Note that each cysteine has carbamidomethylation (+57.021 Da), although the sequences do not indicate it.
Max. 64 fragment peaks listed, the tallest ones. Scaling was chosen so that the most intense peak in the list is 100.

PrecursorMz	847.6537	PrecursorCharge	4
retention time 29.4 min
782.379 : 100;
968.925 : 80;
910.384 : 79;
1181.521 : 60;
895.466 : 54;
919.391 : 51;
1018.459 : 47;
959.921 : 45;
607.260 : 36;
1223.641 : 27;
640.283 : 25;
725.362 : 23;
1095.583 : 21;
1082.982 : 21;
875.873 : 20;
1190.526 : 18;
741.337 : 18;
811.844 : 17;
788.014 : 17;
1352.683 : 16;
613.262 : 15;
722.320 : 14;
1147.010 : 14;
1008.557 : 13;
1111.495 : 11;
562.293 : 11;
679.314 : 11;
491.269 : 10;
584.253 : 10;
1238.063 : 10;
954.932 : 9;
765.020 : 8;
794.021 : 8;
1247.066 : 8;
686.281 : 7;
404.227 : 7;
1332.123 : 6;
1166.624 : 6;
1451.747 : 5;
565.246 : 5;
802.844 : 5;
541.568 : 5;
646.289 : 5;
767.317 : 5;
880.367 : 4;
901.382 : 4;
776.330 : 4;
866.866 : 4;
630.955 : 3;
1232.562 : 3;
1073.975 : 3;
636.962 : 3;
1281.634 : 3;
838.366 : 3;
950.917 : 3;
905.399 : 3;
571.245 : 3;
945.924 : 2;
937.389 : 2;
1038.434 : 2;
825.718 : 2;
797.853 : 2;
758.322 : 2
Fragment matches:
404.227	y4
562.293	y6
725.362	y7
782.379	y8
895.466	y9
1008.557	y10
1095.583	y11
1166.624	y12
1223.641	y13
1352.683	y14
1451.747	y15
571.245	b5
686.281	b6
880.367	b8
937.389	b9
1038.434	b10
776.330	b15^2
811.844	b16^2
541.568	b16^3
565.246	b17^3
875.873	b18^2
584.253	b18^3
919.391	b19^2
613.262	b19^3
968.925	b20^2
646.289	b20^3
1018.459	b21^2
679.314	b21^3
1082.982	b22^2
722.320	b22^3
1111.495	b23^2
741.337	b23^3
1147.010	b24^2
765.020	b24^3
1190.526	b25^2
794.021	b25^3
1247.066	b26^2
1332.123	b28^2
767.317	b15-H2O^2
802.844	b16-H2O^2
838.366	b17-H2O^2
866.866	b18-H2O^2
910.384	b19-H2O^2
959.921	b20-H2O^2
1073.975	b22-H2O^2
1181.521	b25-H2O^2
1238.063	b26-H2O^2
Top candidate: SPRDDDGHGTHTSSTAAGSVVEGASLLGYASGTAR
How sure: secure, 99%
Calculated mass: 3386.5723 Da; Precursor error: +3.9 ppm; Intensity explained: 88%; Bond coverage: 21 of 34; Measured neutral mass: 3386.586 Da

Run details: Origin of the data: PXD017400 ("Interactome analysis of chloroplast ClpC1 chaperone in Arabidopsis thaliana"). Organism(s): Arabidopsis thaliana. In vivo substrate trapping of the chloroplast chaperone CLPC1 in Arabidopsis thaliana. Rosette leaf extracts from plants expressing STREPII-tagged CLPC1 wild type or a Walker B trap mutant were affinity purified and analysed by gel-slice LC-MS/MS to find enriched interactors. enzyme=trypsin. Acquisition was done on Q Exactive.